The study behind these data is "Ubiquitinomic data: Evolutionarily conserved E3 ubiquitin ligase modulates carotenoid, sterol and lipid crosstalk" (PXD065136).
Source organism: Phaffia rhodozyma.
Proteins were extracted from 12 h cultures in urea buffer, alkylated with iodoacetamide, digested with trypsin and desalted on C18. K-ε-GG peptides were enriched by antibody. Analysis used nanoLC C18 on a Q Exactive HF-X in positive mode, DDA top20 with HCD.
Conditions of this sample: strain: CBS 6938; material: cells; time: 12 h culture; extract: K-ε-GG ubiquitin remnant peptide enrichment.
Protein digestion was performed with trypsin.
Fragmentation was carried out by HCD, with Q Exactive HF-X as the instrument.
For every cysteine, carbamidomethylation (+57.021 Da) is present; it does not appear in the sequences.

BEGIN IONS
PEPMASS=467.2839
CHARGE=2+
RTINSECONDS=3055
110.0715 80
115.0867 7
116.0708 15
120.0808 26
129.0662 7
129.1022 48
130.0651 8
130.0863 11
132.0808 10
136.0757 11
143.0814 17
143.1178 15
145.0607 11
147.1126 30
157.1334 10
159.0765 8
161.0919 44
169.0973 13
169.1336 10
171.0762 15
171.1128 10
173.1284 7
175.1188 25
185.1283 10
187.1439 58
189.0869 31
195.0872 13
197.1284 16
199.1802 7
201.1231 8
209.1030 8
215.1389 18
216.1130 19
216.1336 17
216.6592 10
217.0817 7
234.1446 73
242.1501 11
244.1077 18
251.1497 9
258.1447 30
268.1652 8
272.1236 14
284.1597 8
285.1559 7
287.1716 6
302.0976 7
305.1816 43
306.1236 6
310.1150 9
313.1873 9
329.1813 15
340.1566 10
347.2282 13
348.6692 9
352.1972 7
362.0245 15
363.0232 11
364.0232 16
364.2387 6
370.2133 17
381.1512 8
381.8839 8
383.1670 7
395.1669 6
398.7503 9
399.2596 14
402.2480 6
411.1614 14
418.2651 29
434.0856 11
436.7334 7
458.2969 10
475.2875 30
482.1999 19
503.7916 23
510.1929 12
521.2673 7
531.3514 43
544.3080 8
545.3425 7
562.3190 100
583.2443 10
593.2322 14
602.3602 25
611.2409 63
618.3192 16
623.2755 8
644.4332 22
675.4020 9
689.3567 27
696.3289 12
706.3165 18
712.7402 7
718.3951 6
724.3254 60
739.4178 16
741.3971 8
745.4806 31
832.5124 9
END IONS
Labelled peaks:
y1-H2O: 129.10
y1-NH3: 130.09
y1: 147.11
a2: 161.09
b2-H2O: 171.08
b2: 189.09
y4-NH3++: 201.12
y2-H2O: 216.13
y2: 234.14
b3-H2O: 272.12
y3: 347.23
y7-H2O++: 364.24
int. TILA: 399.26
y4: 418.27
y5: 531.35
y6: 644.43
y7: 745.48
y8: 832.51
Rank 1: TSTILALSK
Assignment confidence: 99%
Alternative assignments: none found
Modifications: none
Molecular formula: C41H76N10O14
Precursor error: -1.1 ppm
Intensity explained: 26%
Cleavages seen: 8 of 8
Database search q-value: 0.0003
Source protein: Replication factor C subunit 2 (A0A0F7SQV0)
Residues: 82-90
Looks chimeric with: TDGHAELISGLASK (3+), giving b2 217.08, y3 305.18, b4 411.16, y5 475.29, b5 482.20, y6 562.32, b6 611.24, y7 675.40, b7 724.33